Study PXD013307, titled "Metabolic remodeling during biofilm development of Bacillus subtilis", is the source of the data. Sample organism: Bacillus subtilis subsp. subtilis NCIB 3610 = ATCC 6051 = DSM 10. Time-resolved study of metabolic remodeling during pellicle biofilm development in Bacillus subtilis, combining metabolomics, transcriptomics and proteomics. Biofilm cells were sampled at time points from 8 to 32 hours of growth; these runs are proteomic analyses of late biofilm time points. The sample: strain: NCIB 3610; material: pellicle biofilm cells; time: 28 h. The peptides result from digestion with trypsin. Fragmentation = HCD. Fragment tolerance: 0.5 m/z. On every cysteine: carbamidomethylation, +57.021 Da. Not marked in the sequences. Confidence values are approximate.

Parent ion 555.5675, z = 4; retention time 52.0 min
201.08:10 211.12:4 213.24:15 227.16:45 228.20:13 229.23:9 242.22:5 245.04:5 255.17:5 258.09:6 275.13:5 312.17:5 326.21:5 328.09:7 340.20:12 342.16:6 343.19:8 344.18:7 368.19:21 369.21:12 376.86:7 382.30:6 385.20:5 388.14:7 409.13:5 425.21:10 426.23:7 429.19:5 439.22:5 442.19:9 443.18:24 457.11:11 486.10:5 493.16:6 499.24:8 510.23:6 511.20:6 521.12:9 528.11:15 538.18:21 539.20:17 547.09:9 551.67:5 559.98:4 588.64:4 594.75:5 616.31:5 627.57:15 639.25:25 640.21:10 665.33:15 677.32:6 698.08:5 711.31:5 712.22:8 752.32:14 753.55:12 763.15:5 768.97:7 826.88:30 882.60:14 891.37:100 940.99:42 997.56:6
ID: ILLVEDDERIASLLGGHLQK, 99%
Formula: C98H167N27O31 | Intensity explained: 46% | Residues the ladder does not order: E8-L13, G15-H17, Q19-K20
Peak labels: y16^2+ = 891.37, b2 = 227.16, y17^2+ = 940.99, y15^2+ = 826.88, y6 = 639.25, y17^3+ = 627.57, b6-H2O or y18^3+ = 665.33, y7 = 752.32, b3 = 340.20, y6 M+1 = 640.21, y14^2+ = 768.97, y3 = 388.14, y2-NH3 = 258.09, y13^2+ = 711.31, a3 = 312.17, y2 = 275.13, b4 = 439.22